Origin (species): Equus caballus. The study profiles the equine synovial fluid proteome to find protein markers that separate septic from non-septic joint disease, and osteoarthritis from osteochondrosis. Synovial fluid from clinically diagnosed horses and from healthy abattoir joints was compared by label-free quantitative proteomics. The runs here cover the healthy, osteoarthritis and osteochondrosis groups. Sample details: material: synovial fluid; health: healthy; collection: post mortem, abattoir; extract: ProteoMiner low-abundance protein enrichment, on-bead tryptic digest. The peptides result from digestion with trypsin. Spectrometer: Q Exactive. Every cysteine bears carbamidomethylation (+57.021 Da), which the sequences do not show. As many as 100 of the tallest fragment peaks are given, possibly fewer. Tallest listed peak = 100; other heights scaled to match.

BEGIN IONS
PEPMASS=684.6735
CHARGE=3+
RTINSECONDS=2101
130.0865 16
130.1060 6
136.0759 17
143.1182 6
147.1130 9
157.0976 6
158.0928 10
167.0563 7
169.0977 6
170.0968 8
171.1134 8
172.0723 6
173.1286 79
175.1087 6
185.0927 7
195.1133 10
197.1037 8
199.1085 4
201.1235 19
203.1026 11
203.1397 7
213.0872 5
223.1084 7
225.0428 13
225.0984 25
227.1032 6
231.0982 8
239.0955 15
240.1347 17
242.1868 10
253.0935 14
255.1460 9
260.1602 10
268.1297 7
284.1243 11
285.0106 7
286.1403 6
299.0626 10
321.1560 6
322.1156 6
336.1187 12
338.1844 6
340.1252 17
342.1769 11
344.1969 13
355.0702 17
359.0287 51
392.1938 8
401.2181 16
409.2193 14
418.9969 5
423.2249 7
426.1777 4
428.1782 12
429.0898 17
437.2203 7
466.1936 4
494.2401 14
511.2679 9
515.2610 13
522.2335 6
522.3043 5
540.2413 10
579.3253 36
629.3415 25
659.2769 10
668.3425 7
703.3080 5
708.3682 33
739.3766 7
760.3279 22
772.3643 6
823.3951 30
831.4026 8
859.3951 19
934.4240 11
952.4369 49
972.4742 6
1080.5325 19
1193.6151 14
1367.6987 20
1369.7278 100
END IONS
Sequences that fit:
* SLSHDYGVLKEDEGIAYR [confident]
PTMs: none; Chemical formula: C90H138N24O31; Explained intensity: 41%; Bonds covered: 13 of 17; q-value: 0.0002; Measured neutral mass: 2050.999 Da; Residues whose order the peaks leave open: S1-L2, S3-D5, Y17-R18
Explained peaks: Imm-Y 136.08; y1-NH3 158.09; a2 173.13; b2 201.12; a3 260.16; y2-NH3 321.16; int. SHD-H2O 322.12; int. DYG 336.12; y2 338.18; int. SHD 340.13; y3-NH3 392.19; y3 409.22; b5-H2O 522.23; y4 522.30; b5 540.24; y5 579.33; b6 703.31; y6 708.37; b7 760.33; y7 823.40; a8 831.40; b8 859.40; y8-H2O 934.42; y8 952.44; b9 972.47; y9 1080.53; y10 1193.62